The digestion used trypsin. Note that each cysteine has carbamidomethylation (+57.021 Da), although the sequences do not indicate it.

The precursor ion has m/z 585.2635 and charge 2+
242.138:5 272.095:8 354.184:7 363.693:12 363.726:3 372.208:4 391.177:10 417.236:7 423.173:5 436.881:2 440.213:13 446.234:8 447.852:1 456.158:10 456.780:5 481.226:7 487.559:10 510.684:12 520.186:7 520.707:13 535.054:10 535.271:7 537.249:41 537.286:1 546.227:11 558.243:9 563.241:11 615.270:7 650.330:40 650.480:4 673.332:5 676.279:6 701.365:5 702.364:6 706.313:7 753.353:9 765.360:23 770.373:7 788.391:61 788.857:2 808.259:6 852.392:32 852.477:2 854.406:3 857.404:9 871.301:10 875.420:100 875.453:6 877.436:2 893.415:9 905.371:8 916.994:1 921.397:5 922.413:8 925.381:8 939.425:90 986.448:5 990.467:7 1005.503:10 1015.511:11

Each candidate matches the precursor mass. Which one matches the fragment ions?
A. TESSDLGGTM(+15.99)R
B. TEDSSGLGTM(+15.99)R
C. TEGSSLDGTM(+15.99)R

A - TESSDLGGTM(+15.99)R. In terms of matched b and y ions, the counts are 6 for A, 3 for B and 1 for C.

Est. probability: 99%
Ion assignments: 537.25 y5+ | 650.33 y6+ | 765.36 y7+ | 852.39 y8+ | 939.43 y9+ | 520.19 b5+ | 701.37 y7-CH4SO+ | 788.39 y8-CH4SO+ | 615.27 b6-H2O+